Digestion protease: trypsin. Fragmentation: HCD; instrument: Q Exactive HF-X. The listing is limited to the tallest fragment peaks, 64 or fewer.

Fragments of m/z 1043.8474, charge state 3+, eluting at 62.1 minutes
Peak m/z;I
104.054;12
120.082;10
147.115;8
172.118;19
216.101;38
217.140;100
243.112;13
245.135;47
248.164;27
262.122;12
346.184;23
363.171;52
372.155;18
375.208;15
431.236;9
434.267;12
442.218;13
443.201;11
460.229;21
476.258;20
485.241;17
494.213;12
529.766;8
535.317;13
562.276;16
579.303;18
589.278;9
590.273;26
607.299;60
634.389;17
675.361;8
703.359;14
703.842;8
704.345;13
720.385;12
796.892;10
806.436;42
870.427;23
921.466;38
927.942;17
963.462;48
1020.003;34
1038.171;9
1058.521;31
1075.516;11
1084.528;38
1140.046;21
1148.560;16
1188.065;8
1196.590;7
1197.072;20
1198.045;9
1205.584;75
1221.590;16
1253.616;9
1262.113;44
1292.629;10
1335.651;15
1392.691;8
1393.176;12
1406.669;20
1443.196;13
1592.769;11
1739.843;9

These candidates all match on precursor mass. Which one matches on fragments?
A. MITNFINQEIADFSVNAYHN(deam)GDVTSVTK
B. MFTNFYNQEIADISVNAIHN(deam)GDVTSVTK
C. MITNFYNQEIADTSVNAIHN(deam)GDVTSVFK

Option A. Counting the matched b and y ions gives 32 for A, 11 for B and 8 for C.

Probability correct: 99%
Marked peaks: 104.05 [imm(M)], 120.08 [imm(F)], 147.12 [y1], 216.10 [int TN], 217.14 [a2], 243.11 [int NQ], 245.14 [b2], 248.16 [y2], 262.12 [int NF], 346.18 [b3], 363.17 [int TNF], 372.16 [int NQE], 375.21 [y7 2+], 434.27 [y4], 442.22 [b4-H2O], 443.20 [b4-NH3], 460.23 [b4], 476.26 [int ITNF], 485.24 [int INQE], 529.77 [y10 2+], 535.32 [y5], 579.30 [a5], 590.27 [b5-NH3], 607.30 [b5], 634.39 [y6], 703.36 [b6-NH3], 703.84 [y13 2+], 704.35 [y13 2+ 13C], 720.39 [b6], 796.89 [y15 2+], 806.44 [y8], 870.43 [y16 2+], 921.47 [y9], 927.94 [y17 2+], 963.46 [y18 2+], 1020.00 [y19 2+], 1038.17 [prec-NH3 3+], 1058.52 [y10], 1075.52 [y20-H2O 2+], 1084.53 [y20 2+], 1140.05 [y21-NH3 2+], 1148.56 [y21 2+], 1197.07 [y22-NH3 2+], 1205.58 [y22 2+], 1221.59 [y11], 1253.62 [y23-NH3 2+], 1262.11 [y23 2+], 1292.63 [y12], 1335.65 [y24 2+], 1392.69 [y25 2+], 1406.67 [y13], 1443.20 [y26 2+], 1592.77 [y15], 1739.84 [y16]